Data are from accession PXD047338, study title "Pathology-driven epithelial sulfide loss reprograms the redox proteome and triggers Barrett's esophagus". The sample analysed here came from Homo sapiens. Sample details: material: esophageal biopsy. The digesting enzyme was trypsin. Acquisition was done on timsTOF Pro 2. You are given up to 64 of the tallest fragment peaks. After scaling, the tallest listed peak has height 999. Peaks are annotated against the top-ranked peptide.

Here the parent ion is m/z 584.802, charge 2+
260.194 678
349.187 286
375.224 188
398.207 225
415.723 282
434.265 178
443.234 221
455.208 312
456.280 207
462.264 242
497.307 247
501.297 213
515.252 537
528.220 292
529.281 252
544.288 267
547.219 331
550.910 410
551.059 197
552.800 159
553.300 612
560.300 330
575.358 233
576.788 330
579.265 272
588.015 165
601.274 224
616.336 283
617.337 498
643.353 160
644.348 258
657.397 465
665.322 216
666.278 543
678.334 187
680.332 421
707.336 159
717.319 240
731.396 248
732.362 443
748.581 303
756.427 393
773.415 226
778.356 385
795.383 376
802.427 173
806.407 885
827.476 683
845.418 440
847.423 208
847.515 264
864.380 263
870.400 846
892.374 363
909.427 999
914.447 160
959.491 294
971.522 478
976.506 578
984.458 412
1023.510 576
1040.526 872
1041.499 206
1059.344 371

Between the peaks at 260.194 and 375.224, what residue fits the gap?
Observed difference: 115.030. Matching residue: aspartate (D). Residue mass: 115.027.

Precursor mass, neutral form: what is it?
The expression (m/z − 1.00728) × 2 evaluates to 1167.589 Da.

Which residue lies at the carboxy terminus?
K, that is, lysine.

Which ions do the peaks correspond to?
909.427 = b(8), 1040.526 = y(9), 870.400 = y(7), 260.194 = y(2), 976.506 = y(9)-CH4SO, 680.332 = b(6), 892.374 = b(8)-NH3, 560.300 = y(5), 455.208 = b(8)++, 462.264 = b(4), 375.224 = y(3), 552.800 = p-CH4SO++, 707.336 = y(6)

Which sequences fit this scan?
{"KGLYM(ox)ANDLK": 0.99}